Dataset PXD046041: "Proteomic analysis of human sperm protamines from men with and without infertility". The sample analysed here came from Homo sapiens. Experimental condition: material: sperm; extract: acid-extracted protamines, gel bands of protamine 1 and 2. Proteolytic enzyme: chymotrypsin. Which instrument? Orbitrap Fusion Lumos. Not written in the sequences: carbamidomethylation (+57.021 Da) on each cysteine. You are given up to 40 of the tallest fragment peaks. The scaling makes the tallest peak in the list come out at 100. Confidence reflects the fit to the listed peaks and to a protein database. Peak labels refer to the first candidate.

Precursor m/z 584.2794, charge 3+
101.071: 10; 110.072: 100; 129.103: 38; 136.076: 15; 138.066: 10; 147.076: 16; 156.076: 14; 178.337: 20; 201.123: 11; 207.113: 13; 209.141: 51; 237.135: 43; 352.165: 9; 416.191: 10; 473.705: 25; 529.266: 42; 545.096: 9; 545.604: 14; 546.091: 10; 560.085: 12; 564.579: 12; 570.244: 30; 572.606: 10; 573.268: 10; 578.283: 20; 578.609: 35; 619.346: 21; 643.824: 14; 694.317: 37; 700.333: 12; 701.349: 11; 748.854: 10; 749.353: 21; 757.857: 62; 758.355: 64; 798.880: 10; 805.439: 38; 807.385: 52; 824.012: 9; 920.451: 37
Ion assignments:
* 101.071 = imm Q
* 110.072 = imm H
* 147.076 = y1
* 209.141 = a2
* 237.135 = b2
* 352.165 = b3
* 416.191 = b7^2
* 473.705 = b8^2
* 529.266 = y8^2
* 578.283 = parent-H2O^3
* 578.609 = parent-NH3^3
* 619.346 = y5
* 694.317 = b6
* 700.333 = y11^2
* 748.854 = y12-H2O^2
* 749.353 = y12-NH3^2
* 757.857 = y12^2
* 758.355 = y12^2 M+1
* 798.880 = y13-NH3^2
* 805.439 = y6
* 807.385 = y13^2
* 920.451 = y7
Proposed peptide: HVDINDHDWTRKSQ, 0.99
Modified residues: none
Formula: C74H111N25O25
Theoretical neutral mass: 1749.8183 Da
Mass error: -1.1 ppm
Explained intensity: 73%
Bond coverage: 8 of 13
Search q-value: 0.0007
Protein: Semenogelin-2 (SEMG2, Q02383)
Location: 70-83
Organism: Homo sapiens
Observed mass: 1749.816 Da
Termini: one end was not made by the enzyme